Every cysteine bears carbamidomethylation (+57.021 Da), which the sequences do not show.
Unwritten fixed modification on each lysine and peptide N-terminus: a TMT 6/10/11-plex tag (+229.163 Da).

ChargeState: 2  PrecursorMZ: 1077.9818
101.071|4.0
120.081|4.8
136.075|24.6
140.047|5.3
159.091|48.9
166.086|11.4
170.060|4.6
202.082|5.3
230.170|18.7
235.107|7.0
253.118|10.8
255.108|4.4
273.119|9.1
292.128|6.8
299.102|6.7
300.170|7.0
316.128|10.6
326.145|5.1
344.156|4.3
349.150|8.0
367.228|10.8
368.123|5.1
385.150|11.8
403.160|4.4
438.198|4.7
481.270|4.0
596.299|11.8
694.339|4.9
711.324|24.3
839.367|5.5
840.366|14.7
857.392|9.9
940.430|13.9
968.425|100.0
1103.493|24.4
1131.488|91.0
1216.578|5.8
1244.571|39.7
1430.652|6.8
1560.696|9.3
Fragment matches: 101.07: imm(Q); 120.08: imm(F); 136.08: imm(Y); 159.09: imm(W); 166.09: y1; 202.08: int(GGS); 230.17: tag ion; 235.11: y2-H2O; 253.12: y2; 273.12: int(AGGS); 292.13: y3-H2O; 300.17: int(IW); 316.13: int(WE); 349.15: y4-H2O; 367.23: b1; 385.15: int(WES-H2O); 403.16: int(WES); 438.20: y5; 481.27: b2; 596.30: b3; 711.32: b4; 840.37: b5; 940.43: a6; 968.43: b6; 1103.49: a7; 1131.49: b7; 1216.58: a8; 1244.57: b8; 1430.65: b9
Peptide call: HNDDEQYIWESAAGGSF
Chance of being right: 0.99
PTMs: only the fixed ones | Monoisotopic mass: 2153.9493 Da | Precursor error: -0.1 ppm | Share of listed intensity explained: 89% | Peptide ends: one end was not made by the enzyme

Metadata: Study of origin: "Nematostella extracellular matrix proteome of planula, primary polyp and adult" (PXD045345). Derived from Nematostella vectensis. Recorded for this sample: material: decellularized mesoglea (extracellular matrix). Digestion protease: trypsin. Mass spectrometer used: Q Exactive.